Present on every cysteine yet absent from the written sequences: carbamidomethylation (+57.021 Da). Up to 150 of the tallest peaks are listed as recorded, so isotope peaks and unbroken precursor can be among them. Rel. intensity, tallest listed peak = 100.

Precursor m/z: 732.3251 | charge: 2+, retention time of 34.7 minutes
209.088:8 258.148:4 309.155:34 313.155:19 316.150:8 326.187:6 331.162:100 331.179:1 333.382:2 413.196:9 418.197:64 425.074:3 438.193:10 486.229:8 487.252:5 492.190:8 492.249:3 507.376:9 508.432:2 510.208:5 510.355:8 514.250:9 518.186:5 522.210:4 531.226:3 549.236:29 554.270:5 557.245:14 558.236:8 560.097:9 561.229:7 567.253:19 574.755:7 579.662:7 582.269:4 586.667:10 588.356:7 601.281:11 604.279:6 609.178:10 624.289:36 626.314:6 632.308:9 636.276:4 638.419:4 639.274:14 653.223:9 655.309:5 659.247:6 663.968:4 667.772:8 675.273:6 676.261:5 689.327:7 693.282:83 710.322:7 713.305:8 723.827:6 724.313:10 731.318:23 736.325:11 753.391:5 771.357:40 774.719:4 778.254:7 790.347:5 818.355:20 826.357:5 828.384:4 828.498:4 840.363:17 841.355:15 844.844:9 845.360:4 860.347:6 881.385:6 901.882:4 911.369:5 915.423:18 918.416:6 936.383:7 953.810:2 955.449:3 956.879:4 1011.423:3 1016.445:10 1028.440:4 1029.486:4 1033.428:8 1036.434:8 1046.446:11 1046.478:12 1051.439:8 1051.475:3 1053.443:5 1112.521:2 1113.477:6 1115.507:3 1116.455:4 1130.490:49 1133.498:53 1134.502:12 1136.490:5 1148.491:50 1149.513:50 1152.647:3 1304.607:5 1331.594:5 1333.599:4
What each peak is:
ion	m/z
y3 +PTN	331.162
y4 +S	418.197
y5 +M	549.236
y6 +S	636.276
y7 +G	693.282
y8 +F	840.363
y10 +PN	1051.439
y11 +P	1148.491
b3 +SVE	316.150
b4 +P	413.196
b6 +PN	624.289
b7 +F	771.357
b8 +G	828.384
b9 +S	915.423
b10 +M	1046.446
b11 +S	1133.498
b13 +PT	1331.594
y3-H2O	313.155
y5-H2O	531.226
y7-H2O	675.273
y7-NH3	676.261
y9-H2O	936.383
y10-H2O	1033.428
y11-H2O	1130.490
b5-H2O	492.249
b10-H2O	1028.440
b11-NH3	1116.455
precursor-NH3++	723.827
internal PPN	309.155
b11 iso1	1134.502
Suggested sequence: SVEPPNFGSMSPTN
Probability correct: 0.99
Mods: none | Elemental formula: C62H94N16O23S | Mass error: -2.9 ppm | Matched intensity: 54% | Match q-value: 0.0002 | Source protein: TonB dependent receptor (CCNA_03615, A0A0H3CDK2) | Organism: Caulobacter vibrioides | Peptide ends: one end was not made by the enzyme | Residues the ladder does not order: S1-E3, P5-N6, P12-T13

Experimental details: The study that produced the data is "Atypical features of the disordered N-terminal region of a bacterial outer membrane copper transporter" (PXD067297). The sample analysed here came from Caulobacter vibrioides NA1000. Sample conditions: strain: NA1000; medium: PYE. Proteins were cut into peptides with trypsin. The instrument was timsTOF Pro.